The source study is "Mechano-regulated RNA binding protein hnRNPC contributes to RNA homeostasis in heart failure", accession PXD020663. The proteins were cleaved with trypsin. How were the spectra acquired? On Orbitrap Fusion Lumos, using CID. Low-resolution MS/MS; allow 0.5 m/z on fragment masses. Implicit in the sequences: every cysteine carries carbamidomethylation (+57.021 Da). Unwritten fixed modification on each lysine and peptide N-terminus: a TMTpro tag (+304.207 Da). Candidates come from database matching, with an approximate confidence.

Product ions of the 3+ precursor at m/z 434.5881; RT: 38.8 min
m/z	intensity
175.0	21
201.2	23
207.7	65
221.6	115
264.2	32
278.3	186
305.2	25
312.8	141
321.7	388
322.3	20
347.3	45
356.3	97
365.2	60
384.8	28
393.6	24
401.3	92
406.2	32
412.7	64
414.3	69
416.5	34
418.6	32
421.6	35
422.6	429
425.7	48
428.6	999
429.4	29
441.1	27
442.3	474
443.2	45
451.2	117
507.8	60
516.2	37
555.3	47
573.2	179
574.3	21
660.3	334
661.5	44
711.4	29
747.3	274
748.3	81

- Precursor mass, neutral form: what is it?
  It comes to 1300.742 Da, via (m/z − 1.00728) × 3.

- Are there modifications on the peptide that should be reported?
  None to report.

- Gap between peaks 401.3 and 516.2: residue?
  Difference 114.9, in line with aspartate (D) (residue mass 115.0).

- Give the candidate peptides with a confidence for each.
  - HLSSGDLLR	99%

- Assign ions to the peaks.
  y1 (175.0), y3^2 (201.2), b1^2 (221.6), b2^2 or y5-H2O^2 (278.3), b3-H2O^2 (312.8), b3^2 (321.7), b4-H2O^2 (356.3), b5^2 (393.6), y3 (401.3), a1 (414.3), prec-H2O^3 (428.6), b1 (442.3), b1 isotope (443.2), b6^2 (451.2), b7^2 (507.8), y4 (516.2), y5 (573.2), y5 isotope (574.3), y6 (660.3), y6 isotope (661.5), b4-H2O (711.4), y7 (747.3), y7 isotope (748.3)